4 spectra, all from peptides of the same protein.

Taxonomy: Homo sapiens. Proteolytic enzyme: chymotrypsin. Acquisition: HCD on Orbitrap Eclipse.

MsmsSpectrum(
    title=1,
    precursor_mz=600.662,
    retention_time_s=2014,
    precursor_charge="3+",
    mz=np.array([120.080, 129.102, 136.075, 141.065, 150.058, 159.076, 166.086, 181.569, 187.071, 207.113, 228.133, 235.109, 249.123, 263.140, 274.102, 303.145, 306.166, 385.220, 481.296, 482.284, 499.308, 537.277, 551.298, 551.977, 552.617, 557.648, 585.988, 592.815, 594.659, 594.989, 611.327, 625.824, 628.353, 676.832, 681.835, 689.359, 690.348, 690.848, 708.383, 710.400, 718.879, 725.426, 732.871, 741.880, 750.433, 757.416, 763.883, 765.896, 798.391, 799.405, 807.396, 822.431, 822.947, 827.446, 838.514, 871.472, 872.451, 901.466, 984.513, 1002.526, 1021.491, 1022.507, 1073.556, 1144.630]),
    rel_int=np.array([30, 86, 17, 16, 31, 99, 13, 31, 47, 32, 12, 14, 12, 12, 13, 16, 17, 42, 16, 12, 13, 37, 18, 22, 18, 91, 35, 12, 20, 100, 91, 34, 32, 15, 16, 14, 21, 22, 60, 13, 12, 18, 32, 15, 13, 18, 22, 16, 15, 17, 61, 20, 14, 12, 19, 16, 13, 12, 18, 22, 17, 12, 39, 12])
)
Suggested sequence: RLDLTGTSGTAVPARRE 99%
Ions assigned: 306.166 = y5-NH3^2+, 385.220 = b3, 481.296 = int PARR, 537.277 = b11^2+, 592.815 = y12-NH3^2+, 594.659 = parent-H2O^3+, 594.989 = parent-NH3^3+, 611.327 = y5-NH3, 628.353 = y5, 708.383 = y14^2+, 710.400 = y6-NH3, 757.416 = b7, 765.896 = y15^2+, 822.431 = y16^2+, 901.466 = b9, 984.513 = b10-H2O, 1002.526 = b10, 1073.556 = b11

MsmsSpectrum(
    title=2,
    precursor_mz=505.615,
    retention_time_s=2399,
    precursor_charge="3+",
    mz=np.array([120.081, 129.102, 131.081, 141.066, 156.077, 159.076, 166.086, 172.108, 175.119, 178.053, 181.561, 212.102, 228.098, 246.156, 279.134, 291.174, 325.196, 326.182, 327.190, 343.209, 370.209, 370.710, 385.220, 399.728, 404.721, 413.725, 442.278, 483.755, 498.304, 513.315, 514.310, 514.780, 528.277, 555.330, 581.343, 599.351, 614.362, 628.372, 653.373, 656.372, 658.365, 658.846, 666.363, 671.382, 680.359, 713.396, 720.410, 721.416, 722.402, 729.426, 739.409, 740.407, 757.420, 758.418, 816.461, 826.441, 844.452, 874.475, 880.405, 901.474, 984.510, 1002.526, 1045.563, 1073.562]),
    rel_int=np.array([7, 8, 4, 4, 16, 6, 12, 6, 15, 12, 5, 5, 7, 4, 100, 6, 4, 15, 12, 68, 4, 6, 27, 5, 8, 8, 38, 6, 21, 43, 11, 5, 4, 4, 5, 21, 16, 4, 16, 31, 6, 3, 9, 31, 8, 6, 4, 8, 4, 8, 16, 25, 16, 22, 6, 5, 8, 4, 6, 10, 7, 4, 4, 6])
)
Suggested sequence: RLDLTGTSGTAVPAR 99%
Ions assigned: 131.081 = int TG-CO, 141.066 = int TG-H2O, 159.076 = int TG, 172.108 = y3^2+, 175.119 = y1, 246.156 = y2, 291.174 = b5-H2O^2+, 325.196 = y3-H2O, 326.182 = y3-NH3, 327.190 = y7-H2O^2+, 343.209 = y3, 370.209 = b7-H2O^2+, 370.710 = y8-H2O^2+, 385.220 = b3, 413.725 = b8-H2O^2+, 442.278 = y4, 498.304 = b4, 513.315 = y5, 528.277 = b11-H2O^2+, 581.343 = b5-H2O, 599.351 = b5, 614.362 = y6, 653.373 = y7-H2O, 656.372 = b6, 671.382 = y7, 729.426 = a7, 739.409 = b7-H2O, 757.420 = b7, 758.418 = y8, 816.461 = a8, 826.441 = b8-H2O, 844.452 = b8, 901.474 = b9, 984.510 = b10-H2O, 1002.526 = b10, 1045.563 = a11, 1073.562 = b11

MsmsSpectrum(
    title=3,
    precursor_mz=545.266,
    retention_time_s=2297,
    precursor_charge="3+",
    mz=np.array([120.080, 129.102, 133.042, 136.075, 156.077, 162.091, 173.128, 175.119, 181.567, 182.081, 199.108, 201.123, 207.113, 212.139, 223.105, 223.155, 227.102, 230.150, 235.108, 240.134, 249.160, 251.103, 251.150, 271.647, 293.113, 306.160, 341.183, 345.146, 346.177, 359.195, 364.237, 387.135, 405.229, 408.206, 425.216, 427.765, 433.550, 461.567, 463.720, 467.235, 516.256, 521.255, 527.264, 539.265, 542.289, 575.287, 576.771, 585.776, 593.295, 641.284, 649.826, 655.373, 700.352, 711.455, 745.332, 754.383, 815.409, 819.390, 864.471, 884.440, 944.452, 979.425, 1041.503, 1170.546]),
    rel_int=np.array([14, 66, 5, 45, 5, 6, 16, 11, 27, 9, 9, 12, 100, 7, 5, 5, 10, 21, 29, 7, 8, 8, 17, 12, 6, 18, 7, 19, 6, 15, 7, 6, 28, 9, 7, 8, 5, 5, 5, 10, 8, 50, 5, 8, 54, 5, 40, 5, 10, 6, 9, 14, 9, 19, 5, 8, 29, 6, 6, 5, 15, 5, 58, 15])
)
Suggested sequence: SFTKEPEC[Carbamidomethyl]IHVMR 99%
Ions assigned: 120.080 = Imm-F, 133.042 = Imm-C(cam), 175.119 = y1, 199.108 = int EP-CO, 207.113 = a2, 212.139 = int TK-H2O, 223.155 = int IH-CO, 227.102 = int EP, 230.150 = int TK, 235.108 = b2, 251.150 = int IH, 271.647 = y4^2+, 306.160 = y2, 341.183 = int TKE-H2O, 359.195 = int TKE, 387.135 = int PEC[Carbamidomethyl], 405.229 = y3, 408.206 = y6^2+, 433.550 = y10^3+, 463.720 = y7-H2O^2+, 467.235 = y11^3+, 516.256 = y12^3+, 521.255 = y8^2+, 539.265 = parent-H2O^3+, 542.289 = y4, 575.287 = b5-H2O, 576.771 = y9-H2O^2+, 585.776 = y9^2+, 593.295 = b5, 649.826 = y10^2+, 655.373 = y5, 700.352 = y11^2+, 815.409 = y6, 819.390 = b7, 944.452 = y7, 979.425 = b8, 1041.503 = y8, 1170.546 = y9

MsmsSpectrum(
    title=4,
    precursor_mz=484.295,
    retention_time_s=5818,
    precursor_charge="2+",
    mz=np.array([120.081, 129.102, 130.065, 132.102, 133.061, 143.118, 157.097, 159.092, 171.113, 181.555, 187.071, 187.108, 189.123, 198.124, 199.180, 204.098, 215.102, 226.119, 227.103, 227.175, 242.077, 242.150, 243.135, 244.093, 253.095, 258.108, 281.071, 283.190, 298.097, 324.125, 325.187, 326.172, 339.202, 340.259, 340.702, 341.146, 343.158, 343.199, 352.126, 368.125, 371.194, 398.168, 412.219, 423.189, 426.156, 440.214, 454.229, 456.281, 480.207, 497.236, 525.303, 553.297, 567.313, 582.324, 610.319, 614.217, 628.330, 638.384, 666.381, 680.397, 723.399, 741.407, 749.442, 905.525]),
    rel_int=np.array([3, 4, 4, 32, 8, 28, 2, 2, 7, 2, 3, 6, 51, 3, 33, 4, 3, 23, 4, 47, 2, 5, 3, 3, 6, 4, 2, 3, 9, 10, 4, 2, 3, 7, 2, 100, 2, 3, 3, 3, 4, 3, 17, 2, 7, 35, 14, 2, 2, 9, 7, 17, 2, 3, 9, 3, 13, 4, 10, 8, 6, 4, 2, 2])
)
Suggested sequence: IIIPQDVGL 99%
Ions assigned: 132.102 = y1, 171.113 = y2-H2O, 189.123 = y2, 199.180 = a2, 227.175 = b2, 339.202 = int IPQ, 340.259 = b3, 341.146 = int PQD, 343.158 = int QDV, 440.214 = int PQDV, 454.229 = int IPQD, 497.236 = int PQDVG, 610.319 = y6-H2O, 628.330 = y6, 680.397 = b6, 723.399 = y7-H2O, 741.407 = y7

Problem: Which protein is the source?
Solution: Heat shock 70 kDa protein 12A (HSPA12A, O43301).

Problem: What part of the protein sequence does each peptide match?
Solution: SFTKEPECIHVMR (73-85), IIIPQDVGL (504-512), RLDLTGTSGTAVPAR (625-639), RLDLTGTSGTAVPARRE (625-641).

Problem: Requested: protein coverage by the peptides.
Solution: Sequence coverage is 6% (39 of 675 residues).